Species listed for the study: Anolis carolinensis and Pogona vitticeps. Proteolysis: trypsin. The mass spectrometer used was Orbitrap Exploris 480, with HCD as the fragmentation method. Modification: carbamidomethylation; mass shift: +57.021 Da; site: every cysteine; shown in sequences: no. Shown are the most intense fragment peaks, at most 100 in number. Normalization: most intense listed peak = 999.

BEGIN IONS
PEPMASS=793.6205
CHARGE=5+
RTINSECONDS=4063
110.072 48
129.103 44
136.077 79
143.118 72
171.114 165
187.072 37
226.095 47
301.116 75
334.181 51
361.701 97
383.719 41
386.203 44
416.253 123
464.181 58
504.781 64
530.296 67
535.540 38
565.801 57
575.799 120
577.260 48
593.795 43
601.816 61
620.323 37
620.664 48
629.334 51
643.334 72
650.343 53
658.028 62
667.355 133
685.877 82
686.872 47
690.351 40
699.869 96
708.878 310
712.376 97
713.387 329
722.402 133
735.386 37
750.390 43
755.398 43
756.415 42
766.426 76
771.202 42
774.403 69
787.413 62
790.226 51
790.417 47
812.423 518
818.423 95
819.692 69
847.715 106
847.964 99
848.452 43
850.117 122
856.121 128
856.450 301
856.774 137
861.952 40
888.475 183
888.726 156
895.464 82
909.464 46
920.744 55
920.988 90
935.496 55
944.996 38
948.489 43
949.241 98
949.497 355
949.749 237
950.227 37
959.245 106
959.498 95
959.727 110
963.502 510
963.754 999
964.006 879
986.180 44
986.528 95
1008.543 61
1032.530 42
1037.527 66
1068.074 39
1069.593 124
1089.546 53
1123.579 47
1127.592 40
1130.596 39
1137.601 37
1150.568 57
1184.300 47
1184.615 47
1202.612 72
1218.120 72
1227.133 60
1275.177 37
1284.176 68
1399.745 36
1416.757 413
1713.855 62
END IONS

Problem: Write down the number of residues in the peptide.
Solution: Peptide length = 36 residues.

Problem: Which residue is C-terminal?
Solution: Lysine, K.

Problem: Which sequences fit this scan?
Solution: IGGGEYLELRNPVIAEDPKQRPDPPVDLEVHNPTAK, 99%

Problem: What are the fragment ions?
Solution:
110.072 → imm(H)
129.103 → y1-H2O
136.077 → imm(Y)
143.118 → a2
171.114 → b2
301.116 → int. GGGE
334.181 → y6++
383.719 → y7++
416.253 → y4
504.781 → y9++
530.296 → y5
577.260 → b6
601.816 → b11++
650.343 → b12++
667.355 → y6
690.351 → b7
699.869 → b13++
708.878 → y13++
713.387 → y19+++
722.402 → int. PKQRPD
756.415 → b14++
766.426 → y7
790.226 → precursor-NH3^5
818.423 → y22+++
850.117 → b23+++
856.121 → y23+++
856.450 → b16++
895.464 → y8
948.489 → y17-NH3++
959.498 → y26+++
986.180 → b27+++
1008.543 → y9
1069.593 → y19++
1123.579 → y10
1184.300 → y31+++
1184.615 → b11-H2O
1202.612 → b11
1218.120 → y22-H2O++
1227.133 → y22++
1275.177 → y23-NH3++
1399.745 → y13-NH3
1416.757 → y13

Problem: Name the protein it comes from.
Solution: Titin (TTN, A0ABM5EUM0, Pogona vitticeps), residues 16631 to 16666.

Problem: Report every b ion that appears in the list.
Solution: b2, b6, b7, b11, b12, b13, b14, b16, b23 and b27.